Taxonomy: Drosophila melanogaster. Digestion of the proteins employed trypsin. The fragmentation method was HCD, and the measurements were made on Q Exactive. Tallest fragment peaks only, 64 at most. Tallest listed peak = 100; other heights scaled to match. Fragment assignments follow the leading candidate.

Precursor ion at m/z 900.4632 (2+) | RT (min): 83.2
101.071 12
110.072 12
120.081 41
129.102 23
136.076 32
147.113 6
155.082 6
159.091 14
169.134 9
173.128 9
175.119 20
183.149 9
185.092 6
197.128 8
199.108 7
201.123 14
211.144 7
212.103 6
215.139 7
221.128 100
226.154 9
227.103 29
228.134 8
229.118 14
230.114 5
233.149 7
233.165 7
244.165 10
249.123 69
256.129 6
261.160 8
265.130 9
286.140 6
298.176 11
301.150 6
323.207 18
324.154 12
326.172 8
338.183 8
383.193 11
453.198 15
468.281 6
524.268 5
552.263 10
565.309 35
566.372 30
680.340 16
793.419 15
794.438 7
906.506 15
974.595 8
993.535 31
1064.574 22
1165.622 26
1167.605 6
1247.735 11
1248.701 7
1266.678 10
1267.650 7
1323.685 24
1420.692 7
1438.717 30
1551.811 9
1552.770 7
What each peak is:
221.128 → a2
249.123 → b2
120.081 → F immonium
565.309 → y4
136.076 → Y immonium
993.535 → y8
1438.717 → y13
1165.622 → y10
1323.685 → y12
1064.574 → y9
175.119 → y1
680.340 → y5
793.419 → y6
906.506 → y7
229.118 → int ID
201.123 → int SL
1266.678 → y11
1551.811 → y14
173.128 → int SL-CO
338.183 → y2
228.134 → int NL
261.160 → int FI
233.165 → int FI-CO
286.140 → int IDG
ID: TFIDGTTASLLDNLYR
Chance of being right: 99%
PTMs: none
Calculated mass: 1798.9101 Da
Error: +1.0 ppm
Intensity explained: 59%
Backbone bonds with an ion: 13 of 15
Measured neutral mass: 1798.912 Da
Order not shown by the fragments: T1-F2, N13-L14